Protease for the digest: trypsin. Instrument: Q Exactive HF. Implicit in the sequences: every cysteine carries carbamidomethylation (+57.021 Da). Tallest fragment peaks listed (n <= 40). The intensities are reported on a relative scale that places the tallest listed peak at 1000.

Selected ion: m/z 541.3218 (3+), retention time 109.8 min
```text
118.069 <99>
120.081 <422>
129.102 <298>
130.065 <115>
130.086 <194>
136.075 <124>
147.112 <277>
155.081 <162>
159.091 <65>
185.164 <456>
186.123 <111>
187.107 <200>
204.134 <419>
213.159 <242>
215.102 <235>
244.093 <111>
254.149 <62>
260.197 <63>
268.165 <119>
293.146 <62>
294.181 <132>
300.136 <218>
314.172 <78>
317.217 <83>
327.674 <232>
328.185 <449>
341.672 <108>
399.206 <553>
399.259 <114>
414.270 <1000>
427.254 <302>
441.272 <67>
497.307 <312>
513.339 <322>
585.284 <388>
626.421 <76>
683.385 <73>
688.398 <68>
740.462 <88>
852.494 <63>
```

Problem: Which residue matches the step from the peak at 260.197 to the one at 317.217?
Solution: That is a gap of 57.020, so it matches glycine (G) (residue mass 57.021).

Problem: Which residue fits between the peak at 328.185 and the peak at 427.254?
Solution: Subtraction gives 99.069, which matches the residue mass of valine (V) (99.068).

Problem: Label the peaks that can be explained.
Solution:
y1-H2O 129.102
y1-NH3 130.086
y1 147.112
internal-PG 155.081
a2 185.164
internal-VD-CO 187.107
b2 213.159
internal-VD 215.102
internal-DQ 244.093
internal-VPG 254.149
y2 260.197
internal-PGI 268.165
internal-VDV 314.172
y3 317.217
b3 328.185
a4 399.259
y4 414.270
b4 427.254
y5 513.339
y6 626.421
y7 740.462

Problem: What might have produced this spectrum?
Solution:
#1 IVDVLVDQNIVPGIK (confident)

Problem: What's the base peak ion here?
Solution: The peak at m/z 414.270 is assigned to y4, which represents the last 4 residues (PGIK), charge 1+.

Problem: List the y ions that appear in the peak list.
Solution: y1, y2, y3, y4, y5, y6 and y7.